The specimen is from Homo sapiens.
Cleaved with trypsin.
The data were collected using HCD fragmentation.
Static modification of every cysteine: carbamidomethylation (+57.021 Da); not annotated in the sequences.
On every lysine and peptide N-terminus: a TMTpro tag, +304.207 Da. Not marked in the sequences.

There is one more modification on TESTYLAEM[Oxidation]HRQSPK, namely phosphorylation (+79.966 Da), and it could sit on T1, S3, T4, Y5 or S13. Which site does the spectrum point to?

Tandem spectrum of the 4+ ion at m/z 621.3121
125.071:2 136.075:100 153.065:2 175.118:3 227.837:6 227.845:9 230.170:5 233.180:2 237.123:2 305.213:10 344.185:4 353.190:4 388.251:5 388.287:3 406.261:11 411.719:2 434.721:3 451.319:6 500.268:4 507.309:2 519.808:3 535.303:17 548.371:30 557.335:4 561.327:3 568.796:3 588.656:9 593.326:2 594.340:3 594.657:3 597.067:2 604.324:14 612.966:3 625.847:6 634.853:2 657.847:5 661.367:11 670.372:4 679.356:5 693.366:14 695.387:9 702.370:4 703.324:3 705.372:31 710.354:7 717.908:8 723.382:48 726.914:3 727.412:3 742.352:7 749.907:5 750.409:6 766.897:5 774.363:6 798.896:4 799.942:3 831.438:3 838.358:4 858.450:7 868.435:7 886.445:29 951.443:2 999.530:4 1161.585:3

Modified at S13: TESTYLAEM[Oxidation]HRQS[Phospho]PK. The ion evidence from b10^2 at 742.352, b5 at 886.445 and b6 at 999.530 matches a modified S13 and not a modification on Y5. b4 at 723.382, b10^2 at 742.352 and b5 at 886.445: consistent with S13, not with T4. It is S13, and not S3, that fits b4 at 723.382, b10^2 at 742.352 and b5 at 886.445.

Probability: 0.99
Peak identities: 136.08 = immonium Y, 723.38 = b4, 705.37 = b4-H2O, 548.37 = y2, 886.45 = b5, 535.30 = b2, 693.37 = y9-H3PO4^2, 604.32 = b3-H2O, 406.26 = b1, 305.21 = intact tag, 695.39 = a4, 858.45 = a5, 742.35 = b10^2, 868.44 = b5-H2O, 451.32 = y1, 750.41 = y10-H3PO4^2 13C, 749.91 = y10-H3PO4^2, 657.85 = y8-H3PO4^2, 766.90 = y10-CH4SO^2, 999.53 = b6, 500.27 = y5^2, 798.90 = y10^2, 519.81 = y6-H3PO4^2, 568.80 = y6^2, 594.34 = a3, 831.44 = y11-H3PO4^2, 507.31 = a2, 593.33 = y7-H3PO4^2